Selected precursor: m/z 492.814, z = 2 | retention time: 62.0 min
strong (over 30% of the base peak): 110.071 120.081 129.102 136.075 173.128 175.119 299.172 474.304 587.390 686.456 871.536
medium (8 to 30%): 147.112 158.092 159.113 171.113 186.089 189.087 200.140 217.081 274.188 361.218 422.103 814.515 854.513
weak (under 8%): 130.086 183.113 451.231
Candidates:
1. IGQVLLSVR (confidence 0.99)
Mods: none; Molecular formula: C44H81N13O12; Matched intensity: 59%; Bond coverage: 8 of 8; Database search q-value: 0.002; Neutral mass: 983.613 Da; Cleavage: one end was not made by the enzyme
Fragment annotation: [(158.092, "y1-NH3"), (171.113, "b2"), (175.119, "y1"), (186.089, "internal GQ"), (274.188, "y2"), (299.172, "b3"), (361.218, "y3"), (474.304, "y4"), (587.390, "y5"), (686.456, "y6"), (814.515, "y7"), (854.513, "y8-NH3"), (871.536, "y8")]

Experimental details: Material from Solanum lycopersicum was analysed. Recorded for this sample: strain: Micro-Tom; material: stamens from 10 mm floral buds. Cleaved with trypsin. Instrument = Q Exactive.